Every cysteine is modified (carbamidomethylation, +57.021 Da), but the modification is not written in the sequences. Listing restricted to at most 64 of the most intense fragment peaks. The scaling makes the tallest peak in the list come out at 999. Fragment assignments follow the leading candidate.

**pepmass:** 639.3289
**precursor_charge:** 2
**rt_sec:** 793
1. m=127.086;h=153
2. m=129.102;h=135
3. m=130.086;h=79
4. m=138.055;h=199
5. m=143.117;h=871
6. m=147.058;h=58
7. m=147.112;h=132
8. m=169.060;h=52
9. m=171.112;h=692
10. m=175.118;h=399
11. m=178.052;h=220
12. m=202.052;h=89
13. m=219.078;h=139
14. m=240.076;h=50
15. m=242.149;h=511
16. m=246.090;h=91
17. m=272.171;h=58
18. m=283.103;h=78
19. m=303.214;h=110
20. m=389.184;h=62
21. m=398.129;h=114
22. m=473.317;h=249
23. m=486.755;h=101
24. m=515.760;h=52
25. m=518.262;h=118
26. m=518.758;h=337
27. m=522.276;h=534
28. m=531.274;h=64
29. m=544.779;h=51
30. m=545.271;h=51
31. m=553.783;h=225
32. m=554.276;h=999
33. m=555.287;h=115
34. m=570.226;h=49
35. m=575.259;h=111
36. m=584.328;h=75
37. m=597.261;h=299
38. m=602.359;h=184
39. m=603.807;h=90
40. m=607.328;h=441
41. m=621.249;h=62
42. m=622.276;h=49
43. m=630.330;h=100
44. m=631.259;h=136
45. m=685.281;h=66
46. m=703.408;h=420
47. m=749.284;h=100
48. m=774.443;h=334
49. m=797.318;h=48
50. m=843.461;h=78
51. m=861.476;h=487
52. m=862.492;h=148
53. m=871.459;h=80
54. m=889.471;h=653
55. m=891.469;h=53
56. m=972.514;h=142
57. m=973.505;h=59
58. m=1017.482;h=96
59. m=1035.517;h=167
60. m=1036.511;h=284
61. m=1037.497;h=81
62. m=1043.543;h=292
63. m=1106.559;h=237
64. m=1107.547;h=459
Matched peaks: y10²⁺ at 554.276, a2 at 143.117, b2 at 171.112, y8 at 889.471, y10-CH4SO²⁺ at 522.276, b3 at 242.149, y10 at 1107.547, precursor-CH4SO²⁺ at 607.328, y6 at 703.408, y1 at 175.118, y9²⁺ at 518.758, y7 at 774.443, y10-CH4SO at 1043.543, y9 at 1036.511, y4 at 473.317, y5 at 602.359, y9-CH4SO at 972.514, int. AM(ox) at 219.078, y2 at 303.214, y9-CH4SO²⁺ at 486.755, precursor-H2O²⁺ at 630.330, y11²⁺ at 603.807, y8-H2O at 871.459, b4 at 389.184, y10-H2O²⁺ at 545.271
Top candidate: AVAM(ox)S(fo)ATEGLKR (fairly high)
Monoisotopic mass: 1276.6445 Da
Error: -1.0 ppm
Matched intensity: 65%
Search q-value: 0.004
Protein: ATP synthase subunit beta, chloroplastic (atpB, P19366)
Position in protein: 76-87
Observed mass: 1276.643 Da
Order not shown by the fragments: G9-L10

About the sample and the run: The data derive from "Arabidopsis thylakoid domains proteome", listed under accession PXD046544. The sample was obtained from Arabidopsis thaliana. Thylakoids from rosettes solubilised with digitonin, fractions pelleted by differential centrifugation; short SDS-PAGE, in-gel trypsin digestion; C18 nanoLC 60 min gradient, Q Exactive HF data-dependent MS/MS, iRT peptides spiked. Conditions of this sample: strain: Col-0; genotype: wild type; material: thylakoid stroma lamellae fraction. Protein digestion was performed with trypsin. Precursor fragmentation: HCD.